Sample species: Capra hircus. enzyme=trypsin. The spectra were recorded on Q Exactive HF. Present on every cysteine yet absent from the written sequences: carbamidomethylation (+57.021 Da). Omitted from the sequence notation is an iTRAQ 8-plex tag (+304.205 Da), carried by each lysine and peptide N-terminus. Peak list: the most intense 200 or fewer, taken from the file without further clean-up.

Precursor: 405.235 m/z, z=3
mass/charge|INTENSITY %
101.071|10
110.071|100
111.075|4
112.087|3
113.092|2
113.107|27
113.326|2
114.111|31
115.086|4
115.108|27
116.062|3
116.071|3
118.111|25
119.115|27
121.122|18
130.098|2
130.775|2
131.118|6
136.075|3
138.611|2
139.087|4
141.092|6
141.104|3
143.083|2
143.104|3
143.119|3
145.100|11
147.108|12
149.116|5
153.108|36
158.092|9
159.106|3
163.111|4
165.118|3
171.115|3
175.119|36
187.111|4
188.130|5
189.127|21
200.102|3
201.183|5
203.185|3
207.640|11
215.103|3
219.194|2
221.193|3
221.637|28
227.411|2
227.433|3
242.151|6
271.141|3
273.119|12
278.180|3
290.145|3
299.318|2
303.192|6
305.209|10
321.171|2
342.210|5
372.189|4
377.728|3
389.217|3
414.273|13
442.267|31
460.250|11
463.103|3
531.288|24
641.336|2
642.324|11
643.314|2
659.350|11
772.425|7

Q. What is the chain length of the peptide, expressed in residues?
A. 8 residues in total.

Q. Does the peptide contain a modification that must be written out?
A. No, none.

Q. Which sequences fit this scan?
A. HLQAAVDR
Estimated probability: 0.99

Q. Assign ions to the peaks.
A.
110.071 → imm H
175.119 → y1
442.267 → b1
114.111 → tag reporter
221.637 → b1^2
115.108 → tag reporter
113.107 → tag reporter
119.115 → tag reporter
118.111 → tag reporter
531.288 → y5
121.122 → tag reporter
414.273 → a1
273.119 → y2-NH3
460.250 → y4
642.324 → y6-NH3
659.350 → y6
101.071 → imm Q
305.209 → whole tag
158.092 → y1-NH3
772.425 → y7
242.151 → internal-LQ
342.210 → b3^2
372.189 → y3-NH3
111.075 → imm H iso1
215.103 → internal-VD
112.087 → imm R-NH3
200.102 → internal-QA
377.728 → b4^2
278.180 → b2^2
389.217 → y3
271.141 → internal-QAA
290.145 → y2
641.336 → y6-H2O
321.171 → y6-H2O^2

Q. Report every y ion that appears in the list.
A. y1, y2, y3, y4, y5, y6 and y7.

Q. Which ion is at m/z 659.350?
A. The ion observed at m/z 659.350 is y6. It represents the last 6 residues (QAAVDR), charge 1+.